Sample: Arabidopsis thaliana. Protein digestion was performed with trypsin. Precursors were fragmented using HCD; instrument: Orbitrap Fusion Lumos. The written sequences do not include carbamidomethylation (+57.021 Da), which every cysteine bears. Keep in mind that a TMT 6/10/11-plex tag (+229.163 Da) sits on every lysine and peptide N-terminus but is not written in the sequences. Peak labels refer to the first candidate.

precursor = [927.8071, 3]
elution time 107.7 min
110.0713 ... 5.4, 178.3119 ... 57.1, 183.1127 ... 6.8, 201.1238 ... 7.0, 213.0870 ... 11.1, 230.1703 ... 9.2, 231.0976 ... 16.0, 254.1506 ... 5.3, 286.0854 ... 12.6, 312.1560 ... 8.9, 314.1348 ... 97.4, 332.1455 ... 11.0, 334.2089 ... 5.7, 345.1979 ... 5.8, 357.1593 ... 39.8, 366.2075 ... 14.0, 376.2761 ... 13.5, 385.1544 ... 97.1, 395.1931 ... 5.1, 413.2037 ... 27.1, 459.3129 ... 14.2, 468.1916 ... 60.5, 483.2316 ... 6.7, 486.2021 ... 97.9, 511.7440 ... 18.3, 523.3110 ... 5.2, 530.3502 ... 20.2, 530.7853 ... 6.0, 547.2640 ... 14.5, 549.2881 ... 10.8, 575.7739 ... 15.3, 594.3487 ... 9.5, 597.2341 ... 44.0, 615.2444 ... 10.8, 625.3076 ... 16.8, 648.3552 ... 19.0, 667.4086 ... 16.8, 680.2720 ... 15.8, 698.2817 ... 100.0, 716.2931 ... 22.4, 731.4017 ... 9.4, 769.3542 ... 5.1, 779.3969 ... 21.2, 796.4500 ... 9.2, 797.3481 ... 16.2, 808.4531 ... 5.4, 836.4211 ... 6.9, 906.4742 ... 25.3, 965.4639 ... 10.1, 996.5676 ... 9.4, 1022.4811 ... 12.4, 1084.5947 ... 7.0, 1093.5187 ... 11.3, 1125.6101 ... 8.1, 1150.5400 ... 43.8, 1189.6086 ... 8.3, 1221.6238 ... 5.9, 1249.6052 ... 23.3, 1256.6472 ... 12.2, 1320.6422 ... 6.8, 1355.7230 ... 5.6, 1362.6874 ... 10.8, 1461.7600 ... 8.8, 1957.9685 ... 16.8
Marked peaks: 376.2761 -> y(1) | 523.3110 -> y(2) | 594.3487 -> y(3) | 731.4017 -> y(4) | 366.2075 -> y(4)²⁺ | 530.7853 -> y(7)²⁺ | 1189.6086 -> y(8) | 1320.6422 -> y(9) | 345.1979 -> b(1) | 549.2881 -> b(3) | 648.3552 -> b(4) | 779.3969 -> b(5) | 836.4211 -> b(6) | 965.4639 -> b(7) | 1022.4811 -> b(8) | 1093.5187 -> b(9) | 1150.5400 -> b(10) | 1249.6052 -> b(11) | 1362.6874 -> b(12) | 1461.7600 -> b(13) | 459.3129 -> y(2)-CH4SO | 530.3502 -> y(3)-CH4SO | 667.4086 -> y(4)-CH4SO | 334.2089 -> y(4)-CH4SO²⁺ | 796.4500 -> y(5)-CH4SO | 996.5676 -> y(7)-CH4SO | 1125.6101 -> y(8)-CH4SO | 1256.6472 -> y(9)-CH4SO | 1355.7230 -> y(10)-CH4SO | 906.4742 -> precursor-CH4SO³⁺ | 110.0713 -> immonium H | 230.1703 -> whole tag
Likeliest peptide: DGFVMGEGAGVLVMESLEHAM[Oxidation]K
Posterior probability: 0.99
Modified residues: oxidation on M21
Theoretical neutral mass: 2780.3953 Da
Backbone bonds with an ion: 18 of 21
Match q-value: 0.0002
Neutral mass: 2780.399 Da